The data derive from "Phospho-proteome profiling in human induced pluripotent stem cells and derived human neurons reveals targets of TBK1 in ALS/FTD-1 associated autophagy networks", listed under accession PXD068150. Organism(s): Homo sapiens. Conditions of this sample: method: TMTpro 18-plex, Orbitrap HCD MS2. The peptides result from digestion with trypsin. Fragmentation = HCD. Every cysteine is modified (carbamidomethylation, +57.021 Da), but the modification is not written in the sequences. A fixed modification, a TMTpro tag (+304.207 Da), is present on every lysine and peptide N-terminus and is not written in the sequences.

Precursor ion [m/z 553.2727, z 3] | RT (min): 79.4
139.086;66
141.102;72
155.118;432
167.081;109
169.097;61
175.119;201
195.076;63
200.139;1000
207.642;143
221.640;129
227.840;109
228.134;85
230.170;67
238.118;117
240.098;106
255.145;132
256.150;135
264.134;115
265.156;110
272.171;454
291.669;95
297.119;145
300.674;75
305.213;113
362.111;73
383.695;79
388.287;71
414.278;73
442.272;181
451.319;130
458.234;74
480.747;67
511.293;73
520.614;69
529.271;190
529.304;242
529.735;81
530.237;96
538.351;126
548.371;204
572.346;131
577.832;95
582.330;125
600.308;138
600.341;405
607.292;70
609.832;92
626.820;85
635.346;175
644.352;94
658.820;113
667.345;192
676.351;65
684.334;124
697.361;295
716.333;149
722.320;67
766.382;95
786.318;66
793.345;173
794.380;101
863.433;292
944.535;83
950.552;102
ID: HSAPPS(+79.97)PAAGEPR
Estimated confidence: near certain
Formula: C62[13C]7H110N19[15N]2O24P; Explained intensity: 47%; Bonds covered: 9 of 12; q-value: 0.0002; Stretches of unproven order: P4-S6, G10-E11
Fragment matches:
141.102  internal AP-CO
169.097  internal AP
175.119  y1
221.640  b1++
255.145  y2-NH3
256.150  b2-H2O++
265.156  b2++
272.171  y2
291.669  b3-H2O++
300.674  b3++
305.213  intact tag
362.111  internal PPS(+79.97)
383.695  y8-H3PO4++
414.278  a1
442.272  b1
458.234  y4
480.747  y10-H3PO4++
511.293  b2-H2O
520.614  precursor-H3PO4+++
529.271  y5
529.304  b2
529.735  y10++
530.237  y10++ isotope
572.346  a3
582.330  b3-H2O
600.308  y6
600.341  b3
697.361  y7
766.382  y8-H3PO4
863.433  y9-H3PO4